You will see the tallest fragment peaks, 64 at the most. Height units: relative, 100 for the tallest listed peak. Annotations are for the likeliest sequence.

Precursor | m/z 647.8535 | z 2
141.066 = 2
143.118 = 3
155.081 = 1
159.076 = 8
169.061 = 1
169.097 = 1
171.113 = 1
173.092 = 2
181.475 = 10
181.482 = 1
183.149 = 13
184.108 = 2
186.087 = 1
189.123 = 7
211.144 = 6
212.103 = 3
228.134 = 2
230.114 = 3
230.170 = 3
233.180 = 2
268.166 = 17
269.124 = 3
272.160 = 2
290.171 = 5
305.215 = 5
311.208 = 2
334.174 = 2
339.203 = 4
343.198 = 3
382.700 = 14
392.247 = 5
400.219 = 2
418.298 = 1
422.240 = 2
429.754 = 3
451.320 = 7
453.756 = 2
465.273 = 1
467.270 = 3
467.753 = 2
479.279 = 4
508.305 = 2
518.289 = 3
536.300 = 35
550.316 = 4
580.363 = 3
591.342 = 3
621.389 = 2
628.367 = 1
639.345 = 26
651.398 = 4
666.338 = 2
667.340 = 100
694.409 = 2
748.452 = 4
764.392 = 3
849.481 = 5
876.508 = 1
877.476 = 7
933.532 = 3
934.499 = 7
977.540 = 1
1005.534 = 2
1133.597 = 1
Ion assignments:
189.123 → y2
290.171 → y3
628.367 → y7
392.247 → b1
479.279 → b2
536.300 → b3
667.340 → b4
764.392 → b5
877.476 → b6
934.499 → b7
1005.534 → b8
171.113 → y2-H2O
272.160 → y3-H2O
343.198 → y4-H2O
400.219 → y5-H2O
518.289 → b3-H2O
508.305 → a3
849.481 → a6
977.540 → a8
639.345 → prec-NH3 2+
141.066 → internal TG-H2O
155.081 → internal AT-H2O
159.076 → internal TG
173.092 → internal AT
183.149 → internal PL-CO
211.144 → internal PL
212.103 → internal GAT-H2O
230.114 → internal GAT
268.166 → internal PLG
339.203 → internal PLGA
305.215 → whole tag
Likeliest peptide: (tmtpro)-SSGMPLGATGL (0.99)
Chemical formula: C49[13C]7H96N12[15N]2O18S
Precursor error: +0.1 ppm
Cleavages seen: 9 of 10
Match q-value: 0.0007
Neutral mass: 1293.692 Da
Specificity: one end was not made by the enzyme
Order taken from the database: G10-L11

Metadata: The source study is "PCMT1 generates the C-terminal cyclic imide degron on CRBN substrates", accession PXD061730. The study's record names Homo sapiens and Mus musculus. Experimental condition: run type: fraction series; material: hippocampus; tmt channels: wild type and Crbn knockout mice (4 each); fraction: 10. For digestion, trypsin was used. Acquisition: HCD on Orbitrap Eclipse.